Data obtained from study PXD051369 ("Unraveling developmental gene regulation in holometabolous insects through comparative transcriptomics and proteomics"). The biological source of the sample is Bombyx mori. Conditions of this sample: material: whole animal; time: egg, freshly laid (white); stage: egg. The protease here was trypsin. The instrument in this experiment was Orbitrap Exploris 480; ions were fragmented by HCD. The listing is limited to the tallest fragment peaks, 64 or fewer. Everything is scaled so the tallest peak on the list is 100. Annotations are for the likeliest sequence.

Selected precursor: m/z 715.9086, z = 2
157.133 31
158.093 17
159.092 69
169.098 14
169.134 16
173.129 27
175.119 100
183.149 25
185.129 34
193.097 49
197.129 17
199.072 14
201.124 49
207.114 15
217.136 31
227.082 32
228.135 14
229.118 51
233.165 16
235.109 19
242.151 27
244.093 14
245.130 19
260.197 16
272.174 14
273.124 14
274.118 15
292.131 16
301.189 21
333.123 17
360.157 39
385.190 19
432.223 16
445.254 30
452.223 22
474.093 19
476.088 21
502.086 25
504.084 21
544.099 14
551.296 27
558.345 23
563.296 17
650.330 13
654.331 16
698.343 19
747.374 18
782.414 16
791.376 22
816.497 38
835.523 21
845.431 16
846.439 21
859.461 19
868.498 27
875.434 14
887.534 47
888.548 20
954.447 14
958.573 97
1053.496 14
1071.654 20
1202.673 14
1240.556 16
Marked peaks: 175.119 y1 | 816.497 y7 | 887.534 y8 | 958.573 y9 | 1071.654 y10 | 229.118 b2 | 360.157 b3 | 158.093 y1-NH3 | 201.124 a2
Candidates, best first:
- IDMIAATSVLQIR	99%
Molecular formula: C62H111N17O19S; Bond coverage: 6 of 12; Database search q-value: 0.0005; Source protein: ATPase V1 complex subunit H C-terminal domain-containing protein (733031, A0A8R2M4D7); Position in protein: 21-33; Taxon: Bombyx mori; Observed mass: 1429.803 Da; Residues whose order the peaks leave open: I1-D2, T7-I12